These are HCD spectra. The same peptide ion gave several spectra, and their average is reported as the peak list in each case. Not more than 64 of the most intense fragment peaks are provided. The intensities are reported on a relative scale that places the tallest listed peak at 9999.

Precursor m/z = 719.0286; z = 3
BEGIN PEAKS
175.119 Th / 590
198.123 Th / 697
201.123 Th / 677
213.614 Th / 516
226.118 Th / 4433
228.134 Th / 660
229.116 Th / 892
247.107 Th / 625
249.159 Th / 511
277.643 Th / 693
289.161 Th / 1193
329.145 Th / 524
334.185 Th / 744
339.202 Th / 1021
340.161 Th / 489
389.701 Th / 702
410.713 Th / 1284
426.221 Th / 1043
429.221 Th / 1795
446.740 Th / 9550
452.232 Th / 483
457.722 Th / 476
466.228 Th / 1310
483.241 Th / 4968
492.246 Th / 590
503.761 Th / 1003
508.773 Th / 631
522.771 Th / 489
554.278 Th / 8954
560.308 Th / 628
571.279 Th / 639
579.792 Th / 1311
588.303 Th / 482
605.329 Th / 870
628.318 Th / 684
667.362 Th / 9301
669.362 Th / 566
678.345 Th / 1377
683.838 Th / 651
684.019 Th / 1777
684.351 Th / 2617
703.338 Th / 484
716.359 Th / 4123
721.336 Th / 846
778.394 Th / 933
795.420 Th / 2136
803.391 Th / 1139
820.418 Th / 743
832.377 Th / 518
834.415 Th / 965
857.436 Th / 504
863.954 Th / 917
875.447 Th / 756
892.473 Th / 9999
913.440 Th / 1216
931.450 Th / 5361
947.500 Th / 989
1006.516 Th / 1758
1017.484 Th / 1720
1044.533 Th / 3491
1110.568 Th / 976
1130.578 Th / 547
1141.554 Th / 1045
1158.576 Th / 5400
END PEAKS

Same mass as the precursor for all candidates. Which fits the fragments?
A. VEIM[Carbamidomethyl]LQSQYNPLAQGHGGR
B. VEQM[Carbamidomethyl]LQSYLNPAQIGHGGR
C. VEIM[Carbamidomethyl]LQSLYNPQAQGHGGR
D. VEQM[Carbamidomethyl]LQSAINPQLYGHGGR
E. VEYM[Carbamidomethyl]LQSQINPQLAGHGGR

(E)

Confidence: very likely
Annotated peaks: y1 at 175.119 | internal PQ-CO at 198.123 | a2 at 201.123 | y4++ at 213.614 | internal PQ at 226.118 | internal IN at 228.134 | b2 at 229.116 | y6++ at 277.643 | y3 at 289.161 | y7++ at 334.185 | internal PQL at 339.202 | internal NPQ at 340.161 | y8-NH3++ at 389.701 | y4 at 426.221 | y9++ at 446.740 | y5 at 483.241 | y10++ at 503.761 | y6 at 554.278 | y11++ at 560.308 | y7 at 667.362 | y8-NH3 at 778.394 | y8 at 795.420 | y9-NH3 at 875.447 | y9 at 892.473 | y10 at 1006.516